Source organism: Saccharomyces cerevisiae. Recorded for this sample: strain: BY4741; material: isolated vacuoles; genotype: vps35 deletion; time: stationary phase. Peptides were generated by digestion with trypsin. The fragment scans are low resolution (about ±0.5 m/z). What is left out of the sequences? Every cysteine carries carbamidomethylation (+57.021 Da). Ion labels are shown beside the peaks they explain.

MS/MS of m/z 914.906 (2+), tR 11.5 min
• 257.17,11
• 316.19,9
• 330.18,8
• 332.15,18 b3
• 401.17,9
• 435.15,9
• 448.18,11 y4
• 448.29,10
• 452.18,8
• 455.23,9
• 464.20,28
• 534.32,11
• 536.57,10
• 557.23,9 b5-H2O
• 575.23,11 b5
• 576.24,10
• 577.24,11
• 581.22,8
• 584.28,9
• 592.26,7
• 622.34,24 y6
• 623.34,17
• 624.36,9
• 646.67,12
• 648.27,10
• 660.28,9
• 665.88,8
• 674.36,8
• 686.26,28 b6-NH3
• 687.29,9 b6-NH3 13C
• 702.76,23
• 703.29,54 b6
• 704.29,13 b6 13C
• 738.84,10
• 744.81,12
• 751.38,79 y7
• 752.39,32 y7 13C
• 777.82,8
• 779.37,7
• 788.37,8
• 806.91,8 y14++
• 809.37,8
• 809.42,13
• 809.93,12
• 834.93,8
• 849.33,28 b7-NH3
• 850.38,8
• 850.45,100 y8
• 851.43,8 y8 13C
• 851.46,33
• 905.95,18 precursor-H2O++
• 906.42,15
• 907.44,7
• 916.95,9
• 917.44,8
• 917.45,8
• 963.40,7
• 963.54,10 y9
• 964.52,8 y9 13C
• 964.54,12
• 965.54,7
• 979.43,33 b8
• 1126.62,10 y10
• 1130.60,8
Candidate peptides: {"SEDDQQYIVESSEATK": "99%"}
Chemical formula: C75H117N19O34; Share of listed intensity explained: 52%; Bonds covered: 9 of 15; Protein: Purine-cytosine permease FCY2 (FCY2, P17064); Species: Saccharomyces cerevisiae; Residues the ladder does not order: S1-E2, D4-Q5, E13-K16